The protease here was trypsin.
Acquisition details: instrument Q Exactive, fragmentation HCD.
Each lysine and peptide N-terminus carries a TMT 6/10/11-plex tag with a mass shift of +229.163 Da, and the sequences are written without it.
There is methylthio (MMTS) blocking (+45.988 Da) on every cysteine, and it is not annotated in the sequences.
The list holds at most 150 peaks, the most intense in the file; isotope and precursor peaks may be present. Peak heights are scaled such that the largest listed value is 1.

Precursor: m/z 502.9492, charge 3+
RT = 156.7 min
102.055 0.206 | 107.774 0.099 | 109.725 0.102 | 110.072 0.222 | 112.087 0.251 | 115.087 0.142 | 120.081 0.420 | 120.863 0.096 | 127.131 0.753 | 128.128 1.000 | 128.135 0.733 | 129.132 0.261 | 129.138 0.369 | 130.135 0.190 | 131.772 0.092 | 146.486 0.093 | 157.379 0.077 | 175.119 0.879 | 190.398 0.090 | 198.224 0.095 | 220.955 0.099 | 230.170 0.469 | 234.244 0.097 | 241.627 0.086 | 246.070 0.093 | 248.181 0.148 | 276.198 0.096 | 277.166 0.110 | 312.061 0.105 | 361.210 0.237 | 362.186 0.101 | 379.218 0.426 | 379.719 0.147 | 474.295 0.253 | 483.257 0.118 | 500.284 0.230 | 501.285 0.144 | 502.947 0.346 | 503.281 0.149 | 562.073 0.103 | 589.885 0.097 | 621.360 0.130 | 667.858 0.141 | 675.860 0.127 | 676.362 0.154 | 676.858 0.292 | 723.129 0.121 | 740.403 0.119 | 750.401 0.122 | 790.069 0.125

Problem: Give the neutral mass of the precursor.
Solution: 1505.826 Da; that is (m/z − 1.00728) times 3.

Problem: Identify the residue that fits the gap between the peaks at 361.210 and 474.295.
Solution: The residue matching the gap of 113.085 is leucine or isoleucine (L/I), residue mass 113.084.

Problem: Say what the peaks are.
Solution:
m/z 175.12: y1 +R
m/z 500.28: y4 +PLD
m/z 379.22: y6^2+ +TR
m/z 361.21: b1 +M
m/z 474.30: b2 +L
m/z 621.36: b3 +F
m/z 750.40: b4 +E
m/z 483.26: y4-NH3
m/z 740.40: y6-NH3
m/z 502.95: precursor^3+
m/z 102.06: imm(E)
m/z 112.09: imm(R-NH3)
m/z 120.08: imm(F)
m/z 230.17: whole tag
m/z 127.13: reporter
m/z 128.13: reporter
m/z 128.14: reporter
m/z 129.13: reporter
m/z 129.14: reporter
m/z 130.14: reporter
m/z 379.72: y6^2+ M+1
m/z 501.29: y4 M+1
m/z 503.28: precursor^3+ M+1

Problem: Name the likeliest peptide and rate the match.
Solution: MLFETRPLDR
Assignment confidence: firm

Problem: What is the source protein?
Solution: Xin actin binding repeat containing 1 (XIRP1, G1U037), residues 192 to 201.

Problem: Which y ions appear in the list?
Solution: y1, y4 and y6.

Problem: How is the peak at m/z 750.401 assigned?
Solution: Peak m/z 750.401 -> b4: the first 4 residues (MLFE), charge 1+.